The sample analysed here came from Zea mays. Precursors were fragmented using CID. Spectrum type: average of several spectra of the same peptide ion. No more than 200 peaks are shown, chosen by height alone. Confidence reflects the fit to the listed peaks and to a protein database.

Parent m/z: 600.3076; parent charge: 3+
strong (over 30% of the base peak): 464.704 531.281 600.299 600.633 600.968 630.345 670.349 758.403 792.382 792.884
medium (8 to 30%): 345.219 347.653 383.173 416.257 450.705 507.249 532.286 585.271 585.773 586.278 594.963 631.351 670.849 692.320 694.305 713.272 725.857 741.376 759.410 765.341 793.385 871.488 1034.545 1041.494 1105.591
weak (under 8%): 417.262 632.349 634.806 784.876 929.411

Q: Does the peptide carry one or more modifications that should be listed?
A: No.

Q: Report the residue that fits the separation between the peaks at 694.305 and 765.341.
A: The difference is 71.036, which corresponds to alanine (A), residue mass 71.037.

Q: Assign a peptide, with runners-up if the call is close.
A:
#1 SKDEPHAYLQVDALGR - 99%

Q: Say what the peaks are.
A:
y3 345.219
b6^2 347.653
b7^2 383.173
y4 416.257
y4 iso1 417.262
b8^2 464.704
y5 531.281
y5 iso1 532.286
b10^2 585.271
b10^2 iso1 585.773
b10^2 iso2 586.278
prec^3 600.299
prec^3 iso1 600.633
prec^3 iso2 600.968
y6 630.345
y6 iso1 631.351
y6 iso2 632.349
b11^2 634.806
y12^2 670.349
y12^2 iso1 670.849
b12^2 692.320
b6 694.305
y13-H2O^2 725.857
y7-NH3 741.376
y7 758.403
y7 iso1 759.410
b7 765.341
y14^2 792.382
y14^2 iso1 792.884
y14^2 iso2 793.385
y8 871.488
y9 1034.545
b9 1041.494
y10 1105.591

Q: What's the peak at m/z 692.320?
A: Peak m/z 692.320 -> b12^2: the first 12 residues (SKDEPHAYLQVD), charge 2+.

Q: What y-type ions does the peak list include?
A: y3, y4, y5, y6, y7, y8, y9, y10, y12 and y14.

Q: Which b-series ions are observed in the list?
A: b6, b7, b8, b9, b10, b11 and b12.